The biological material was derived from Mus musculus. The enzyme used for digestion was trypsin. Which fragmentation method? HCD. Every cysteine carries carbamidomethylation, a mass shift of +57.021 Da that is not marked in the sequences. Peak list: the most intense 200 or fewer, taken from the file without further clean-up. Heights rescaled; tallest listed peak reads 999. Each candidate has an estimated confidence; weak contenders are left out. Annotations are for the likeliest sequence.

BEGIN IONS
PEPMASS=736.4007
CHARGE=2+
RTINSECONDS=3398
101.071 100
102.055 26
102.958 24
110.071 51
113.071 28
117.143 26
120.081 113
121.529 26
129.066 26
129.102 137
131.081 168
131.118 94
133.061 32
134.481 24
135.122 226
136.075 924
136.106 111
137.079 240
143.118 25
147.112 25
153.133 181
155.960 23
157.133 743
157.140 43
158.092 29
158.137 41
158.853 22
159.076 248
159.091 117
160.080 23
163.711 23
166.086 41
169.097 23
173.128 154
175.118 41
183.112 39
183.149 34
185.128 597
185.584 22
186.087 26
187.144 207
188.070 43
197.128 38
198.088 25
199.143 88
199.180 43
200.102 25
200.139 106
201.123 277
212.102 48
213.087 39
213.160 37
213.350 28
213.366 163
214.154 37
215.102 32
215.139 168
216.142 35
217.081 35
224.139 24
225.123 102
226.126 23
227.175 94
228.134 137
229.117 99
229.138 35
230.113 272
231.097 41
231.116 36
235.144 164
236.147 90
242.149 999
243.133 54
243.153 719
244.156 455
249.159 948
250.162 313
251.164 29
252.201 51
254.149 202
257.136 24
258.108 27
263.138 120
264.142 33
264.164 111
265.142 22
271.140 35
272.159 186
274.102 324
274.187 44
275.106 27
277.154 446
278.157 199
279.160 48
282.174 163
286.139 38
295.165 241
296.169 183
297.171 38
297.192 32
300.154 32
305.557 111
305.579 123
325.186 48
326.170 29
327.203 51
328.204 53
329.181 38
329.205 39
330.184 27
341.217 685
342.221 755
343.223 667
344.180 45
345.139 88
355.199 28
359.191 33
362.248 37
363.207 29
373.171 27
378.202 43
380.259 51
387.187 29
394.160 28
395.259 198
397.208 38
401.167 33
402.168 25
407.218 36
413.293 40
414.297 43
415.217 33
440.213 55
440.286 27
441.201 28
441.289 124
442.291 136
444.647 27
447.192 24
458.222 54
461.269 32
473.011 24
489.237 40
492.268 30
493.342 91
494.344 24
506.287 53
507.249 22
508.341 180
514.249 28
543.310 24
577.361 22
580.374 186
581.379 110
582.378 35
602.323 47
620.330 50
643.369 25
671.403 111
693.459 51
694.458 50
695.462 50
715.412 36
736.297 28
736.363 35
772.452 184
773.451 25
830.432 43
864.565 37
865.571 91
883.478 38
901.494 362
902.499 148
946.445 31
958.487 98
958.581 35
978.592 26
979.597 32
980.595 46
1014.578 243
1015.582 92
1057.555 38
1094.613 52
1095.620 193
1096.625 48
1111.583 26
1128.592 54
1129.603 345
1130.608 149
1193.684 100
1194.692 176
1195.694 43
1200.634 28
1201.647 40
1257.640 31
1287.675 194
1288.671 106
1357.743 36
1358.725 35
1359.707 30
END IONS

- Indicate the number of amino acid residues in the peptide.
  It contains 13 residues.

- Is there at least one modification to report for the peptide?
  Yep: a heavy SILAC label on K13.

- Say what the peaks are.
  153.133 = y1 +K[+6.0201] | 282.174 = y2 +E | 395.259 = y3 +L | 508.341 = y4 +L | 671.403 = y5 +Y | 772.452 = y6 +T | 901.494 = y7 +E | 1014.578 = y8 +I | 1129.603 = y9 +D | 1200.634 = y10 +A | 1287.675 = y11 +S | 185.128 = b2 +LA | 272.159 = b3 +S | 458.222 = b5 +AD | 135.122 = y1-H2O | 136.106 = y1-NH3 | 264.164 = y2-H2O | 883.478 = y7-H2O | 254.149 = b3-H2O | 325.186 = b4-H2O | 440.213 = b5-H2O | 946.445 = b9-H2O | 157.133 = a2 | 212.102 = internal ASA-H2O | 230.113 = internal ASA | 274.102 = internal SAD | 300.154 = internal ADI | 326.170 = internal IET-H2O | 344.180 = internal IET | 345.139 = internal ASAD | 378.202 = internal TYL | 387.187 = internal SADI | 394.160 = internal ETY | 102.055 = immonium E | 136.075 = immonium Y | 137.079 = immonium Y+i | 158.137 = a2+i | 231.116 = internal ASA+i | 275.106 = internal SAD+i | 773.451 = y6+i | 902.499 = y7+i | 1015.582 = y8+i | 1130.608 = y9+i | 1201.647 = y10+i | 1288.671 = y11+i

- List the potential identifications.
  {"LASADIETYLLEK[+6.0201]": "99%"}

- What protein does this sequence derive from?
  Myosin-2 (Myh2, G3UW82), residues 261 to 273 (not unique: other genes encoding it, 7).

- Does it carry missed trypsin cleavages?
  None were missed.